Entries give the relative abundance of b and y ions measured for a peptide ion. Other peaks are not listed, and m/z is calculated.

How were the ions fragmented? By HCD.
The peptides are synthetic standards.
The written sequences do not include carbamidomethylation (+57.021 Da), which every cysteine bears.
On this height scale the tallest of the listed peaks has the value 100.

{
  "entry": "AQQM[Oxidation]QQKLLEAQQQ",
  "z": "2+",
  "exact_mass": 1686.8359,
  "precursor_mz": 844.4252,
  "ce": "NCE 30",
  "mz_array": [147.076,200.103,275.135,328.162,403.194,430.208,474.231,475.197,486.750,543.301,603.255,607.330,607.814,643.332,707.361,716.357,731.314,744.877,771.391,829.441,859.409,957.536,972.493,1085.577,1213.654,1214.620,1285.657,1360.689,1413.715],
  "intensity_array": [62.9,64.5,100.0,62.9,22.6,3.2,24.2,29.0,19.4,12.9,29.0,3.2,27.4,24.2,17.7,11.3,40.3,3.2,11.3,3.2,12.9,19.4,45.2,64.5,9.7,56.4,32.3,8.1,25.8],
  "ann": ["y1","b2","y2","b3","y3","b7++","y4","b4","b8++","y9++","b5","y10++","b10++","b11++","b12++","y6","b6","y12++","b13++","y7","b7","y8","b8","b9","y10","b10","b11","y11","b12"]
}

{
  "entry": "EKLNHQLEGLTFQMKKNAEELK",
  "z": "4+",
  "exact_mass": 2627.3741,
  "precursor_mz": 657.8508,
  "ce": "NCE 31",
  "mz_array": [147.113,243.140,258.145,260.197,311.669,371.229,375.698,389.239,416.232,432.240,480.280,489.594,496.762,518.282,525.272,545.800,546.296,581.814,589.319,609.829,622.331,632.338,683.363,703.362,704.374,705.872,715.377,733.887,747.388,750.389,753.391,769.902,790.429,791.086,818.940,831.457,883.461,940.003,959.552,1004.033,1090.593,1218.651],
  "intensity_array": [60.0,20.0,11.1,66.7,11.1,22.2,24.4,13.3,8.9,15.6,8.9,8.9,11.1,8.9,6.7,8.9,8.9,8.9,15.6,17.8,24.4,11.1,35.5,24.4,15.6,4.4,28.9,80.0,8.9,11.1,24.4,6.7,31.1,42.2,100.0,37.8,82.2,53.3,17.8,8.9,13.3,6.7],
  "ann": ["y1","b4++","b2","y2","b5++","b3","b6++","y3","y7++","b7++","y8++","y12+++","b8++","y4","b9++","y9++","y14+++","b10++","y5","y10++","b5","b11++","y11++","y6","b18+++","b12++","y18+++","y12++","b19+++","b6","y19+++","b13++","y13++","y20+++","y14++","y7","y15++","y16++","y8","y17++","y9","y10"]
}

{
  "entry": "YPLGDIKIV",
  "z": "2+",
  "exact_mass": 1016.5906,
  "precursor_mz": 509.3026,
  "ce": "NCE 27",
  "mz_array": [118.086,231.170,261.123,359.265,374.207,379.245,394.221,427.771,431.229,450.763,472.349,546.256,587.376,644.398,659.340,757.482,787.435,854.535,900.519],
  "intensity_array": [6.0,18.0,23.0,5.0,8.0,4.0,6.0,100.0,2.0,31.0,9.0,12.0,3.0,24.0,14.0,32.0,39.0,16.0,7.0],
  "ann": ["y1","y2","b2","y3","b3","y7++","b7++","y8++","b4","b8++","y4","b5","y5","y6","b6","y7","b7","y8","b8"]
}